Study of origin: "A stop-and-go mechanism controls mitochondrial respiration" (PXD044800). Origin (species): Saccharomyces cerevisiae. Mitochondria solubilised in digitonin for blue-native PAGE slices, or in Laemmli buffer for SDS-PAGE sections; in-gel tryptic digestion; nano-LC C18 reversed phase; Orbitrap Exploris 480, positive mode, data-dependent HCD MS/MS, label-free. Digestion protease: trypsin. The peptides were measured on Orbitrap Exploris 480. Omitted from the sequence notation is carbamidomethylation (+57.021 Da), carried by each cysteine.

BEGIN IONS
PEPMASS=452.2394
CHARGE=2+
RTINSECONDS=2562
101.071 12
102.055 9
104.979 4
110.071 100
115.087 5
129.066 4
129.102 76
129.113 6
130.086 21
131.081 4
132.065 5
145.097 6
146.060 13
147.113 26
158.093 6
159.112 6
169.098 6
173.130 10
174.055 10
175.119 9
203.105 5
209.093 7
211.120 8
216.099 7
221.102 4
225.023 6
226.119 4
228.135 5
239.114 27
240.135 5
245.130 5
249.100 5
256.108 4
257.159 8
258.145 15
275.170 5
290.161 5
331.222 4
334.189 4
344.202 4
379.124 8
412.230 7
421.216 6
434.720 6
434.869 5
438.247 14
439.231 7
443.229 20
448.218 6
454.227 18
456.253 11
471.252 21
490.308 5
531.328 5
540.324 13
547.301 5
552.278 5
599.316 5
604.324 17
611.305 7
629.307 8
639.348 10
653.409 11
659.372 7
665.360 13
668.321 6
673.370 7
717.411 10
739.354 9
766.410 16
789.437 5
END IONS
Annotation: immonium Q 101.07, immonium H 110.07, y1-H2O 129.10, y1-NH3 130.09, y1 147.11, a2 211.12, b2-H2O 221.10, b2 239.11, y2-H2O 257.16, y2-NH3 258.15, y2 275.17, b3-H2O 334.19, b4-H2O 421.22, b4 439.23, parent-H2O^2+ 443.23, y3-NH3 448.22, y4 552.28, b5 629.31, y5 665.36, b6-H2O 739.35, y6 766.41
Best candidate: HTLSW(kyn)QK
Conf.: 90%
Formula: C40H62N12O12 | Monoisotopic mass: 902.4610 Da | Precursor error: +3.6 ppm | Explained intensity: 52% | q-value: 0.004 | Observed mass: 902.464 Da | Stretches of unproven order: none